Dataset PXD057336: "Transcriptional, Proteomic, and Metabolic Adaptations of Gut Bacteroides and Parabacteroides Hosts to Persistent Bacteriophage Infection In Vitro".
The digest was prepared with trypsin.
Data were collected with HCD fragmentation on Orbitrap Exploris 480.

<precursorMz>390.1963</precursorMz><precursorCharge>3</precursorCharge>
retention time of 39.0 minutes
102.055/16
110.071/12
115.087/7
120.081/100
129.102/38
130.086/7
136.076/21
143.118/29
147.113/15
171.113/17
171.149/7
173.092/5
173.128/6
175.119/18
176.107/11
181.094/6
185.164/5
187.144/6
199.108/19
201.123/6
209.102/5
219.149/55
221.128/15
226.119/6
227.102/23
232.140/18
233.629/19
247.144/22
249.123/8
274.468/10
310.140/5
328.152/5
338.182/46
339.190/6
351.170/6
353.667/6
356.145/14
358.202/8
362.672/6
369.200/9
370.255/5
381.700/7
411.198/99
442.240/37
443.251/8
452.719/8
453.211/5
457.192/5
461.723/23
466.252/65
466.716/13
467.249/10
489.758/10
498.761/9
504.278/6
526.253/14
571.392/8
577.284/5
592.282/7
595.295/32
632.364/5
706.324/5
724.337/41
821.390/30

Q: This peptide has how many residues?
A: It has 10 residues.

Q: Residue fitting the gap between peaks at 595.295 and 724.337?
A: gap=129.042; residue=glutamate (E); residue mass=129.043

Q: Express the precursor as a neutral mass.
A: Multiplying (m/z − 1.00728) by 3 gives a neutral mass of 1167.567 Da.

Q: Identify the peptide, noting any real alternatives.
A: VFTPEEPHGR - 0.99

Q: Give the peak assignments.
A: 120.081 imm F, 411.198 y7²⁺, 466.252 y4, 219.149 a2, 724.337 y6, 595.295 y5, 821.390 y7, 227.102 internal PE, 461.723 y8²⁺, 247.144 b2, 233.629 y4²⁺, 199.108 internal TP, 175.119 y1, 232.140 y2, 171.113 internal TP-CO, 102.055 imm E, 221.128 internal FT-CO, 356.145 internal PEE, 526.253 y9-H2O²⁺, 110.071 imm H, 274.468 y7³⁺, 369.200 y3, 452.719 y8-H2O²⁺, 249.123 internal FT, 362.672 y6²⁺, 353.667 y6-H2O²⁺, 328.152 internal TPE, 577.284 y5-H2O, 706.324 y6-H2O, 453.211 y8-NH3²⁺, 457.192 internal TPEE, 310.140 internal TPE-H2O